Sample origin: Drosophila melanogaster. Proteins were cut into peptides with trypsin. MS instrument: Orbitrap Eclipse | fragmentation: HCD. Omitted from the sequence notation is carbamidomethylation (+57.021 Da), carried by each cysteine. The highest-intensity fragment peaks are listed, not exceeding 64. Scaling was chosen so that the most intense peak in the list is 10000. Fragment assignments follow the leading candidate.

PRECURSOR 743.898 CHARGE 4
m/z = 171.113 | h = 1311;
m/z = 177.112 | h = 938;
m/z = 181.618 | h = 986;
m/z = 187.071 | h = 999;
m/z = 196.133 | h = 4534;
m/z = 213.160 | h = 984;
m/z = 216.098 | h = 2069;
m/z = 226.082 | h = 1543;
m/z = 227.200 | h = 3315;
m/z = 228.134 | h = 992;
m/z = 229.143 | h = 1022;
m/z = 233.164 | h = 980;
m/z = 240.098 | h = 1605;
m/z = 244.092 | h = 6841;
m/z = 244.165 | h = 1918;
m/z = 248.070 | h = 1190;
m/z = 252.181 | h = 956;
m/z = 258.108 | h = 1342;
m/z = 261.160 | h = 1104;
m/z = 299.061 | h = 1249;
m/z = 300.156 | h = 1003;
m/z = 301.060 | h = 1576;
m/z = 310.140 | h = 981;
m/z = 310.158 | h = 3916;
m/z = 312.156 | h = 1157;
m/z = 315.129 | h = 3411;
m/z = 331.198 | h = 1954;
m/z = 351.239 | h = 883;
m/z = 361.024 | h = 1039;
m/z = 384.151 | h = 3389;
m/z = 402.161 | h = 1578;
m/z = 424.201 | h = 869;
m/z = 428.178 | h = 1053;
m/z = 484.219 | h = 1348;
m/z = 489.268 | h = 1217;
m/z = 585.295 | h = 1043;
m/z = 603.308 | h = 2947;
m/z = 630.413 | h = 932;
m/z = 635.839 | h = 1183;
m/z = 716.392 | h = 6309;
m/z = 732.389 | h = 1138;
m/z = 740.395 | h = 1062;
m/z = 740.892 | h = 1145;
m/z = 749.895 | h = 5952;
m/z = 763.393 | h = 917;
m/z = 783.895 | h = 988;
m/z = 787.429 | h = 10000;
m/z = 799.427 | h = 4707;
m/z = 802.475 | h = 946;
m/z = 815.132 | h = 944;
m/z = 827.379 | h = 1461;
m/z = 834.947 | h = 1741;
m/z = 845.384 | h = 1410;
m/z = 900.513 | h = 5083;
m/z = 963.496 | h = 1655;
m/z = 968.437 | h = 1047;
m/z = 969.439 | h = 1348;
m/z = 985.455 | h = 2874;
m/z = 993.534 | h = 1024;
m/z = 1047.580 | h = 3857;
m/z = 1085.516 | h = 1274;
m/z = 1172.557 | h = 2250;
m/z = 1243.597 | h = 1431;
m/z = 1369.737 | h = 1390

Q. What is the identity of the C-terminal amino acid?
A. The residue is lysine (K).

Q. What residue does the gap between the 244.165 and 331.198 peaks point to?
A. The spacing comes out at 87.033. That corresponds to serine (S), residue mass 87.032.

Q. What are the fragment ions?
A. 244.165 [y2]; 331.198 [y3]; 489.268 [y5]; 603.308 [y6]; 716.392 [y7]; 787.429 [y8]; 900.513 [y9]; 1047.580 [y10]; 171.113 [b2]; 635.839 [b13^2]; 1369.737 [b14]; 749.895 [b15^2]; 799.427 [b16^2]; 834.947 [b17^2]; 963.496 [b19^2]; 585.295 [y6-H2O]; 827.379 [b9-H2O]; 740.892 [b15-H2O^2]; 216.098 [int. GAS]; 228.134 [int. QV]; 233.164 [int. FI-CO]; 240.098 [int. EQ-H2O]; 258.108 [int. EQ]; 261.160 [int. FI]; 300.156 [int. AVE]

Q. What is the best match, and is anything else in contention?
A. LGASTSEAQVRVAVEVAEQFIALNGTSPK - 99%